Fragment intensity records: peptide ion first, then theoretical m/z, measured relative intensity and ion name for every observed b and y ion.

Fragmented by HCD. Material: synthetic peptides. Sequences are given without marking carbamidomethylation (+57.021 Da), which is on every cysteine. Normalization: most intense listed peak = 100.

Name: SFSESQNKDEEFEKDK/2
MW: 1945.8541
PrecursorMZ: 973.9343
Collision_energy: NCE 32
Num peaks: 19
235.108 80 b2
262.140 100 y2
322.140 41 b3
390.235 89 y3
451.182 16 b4
519.277 34 y4
666.346 50 y5
748.847 69 y12++
795.388 19 y6
856.884 87 y14++
900.882 79 b15++
924.431 46 y7
1023.438 44 b9
1039.458 67 y8
1152.480 34 b10
1167.553 30 y9
1281.596 66 y10
1496.686 40 y12
1557.634 26 b13

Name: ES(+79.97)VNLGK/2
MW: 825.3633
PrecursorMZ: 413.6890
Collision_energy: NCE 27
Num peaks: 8
147.113 14 y1
204.134 100 y2
297.048 3 b2
317.218 44 y3
431.261 88 y4
510.160 1 b4
530.330 12 y5
697.328 4 y6

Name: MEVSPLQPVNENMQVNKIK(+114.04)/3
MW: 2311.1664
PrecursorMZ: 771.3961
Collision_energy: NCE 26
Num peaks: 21
261.090 100 b2
261.156 42 y1
360.159 30 b3
374.240 20 y2
447.191 23 b4
502.335 11 y3
616.378 30 y4
657.328 15 b6
666.340 12 y10++
715.446 32 y5
764.401 93 y12++
785.386 45 b7
828.430 12 y13++
843.505 23 y6
933.499 88 y15++
977.015 49 y16++
981.507 9 b9
1026.549 28 y17++
1088.588 12 y8
1331.674 12 y10
1527.795 28 y12

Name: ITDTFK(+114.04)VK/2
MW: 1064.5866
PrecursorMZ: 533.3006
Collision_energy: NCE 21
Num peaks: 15
147.113 8 y1
215.139 50 b2
246.181 5 y2
330.166 7 b3
426.235 5 y6++
431.214 8 b4
476.759 21 y7++
488.319 12 y3
578.282 3 b5
635.388 15 y4
736.435 16 y5
820.420 4 b6
851.462 100 y6
919.488 7 b7
952.510 43 y7

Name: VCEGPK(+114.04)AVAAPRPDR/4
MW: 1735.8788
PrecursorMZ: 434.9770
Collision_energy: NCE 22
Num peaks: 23
175.119 3 y1
260.106 14 b2
320.680 2 y5++
356.198 4 y6++
389.149 5 b3
391.717 39 y7++
393.184 10 b6++
398.895 1 y10+++
428.703 6 b7++
431.246 18 y11+++
441.251 56 y8++
446.170 10 b4
450.253 14 y12+++
476.770 100 y9++
478.237 3 b8++
493.267 15 y13+++
543.223 1 b5
546.611 64 y14+++
597.839 8 y10++
646.365 3 y11++
674.876 9 y12++
785.361 1 b6
856.398 2 b7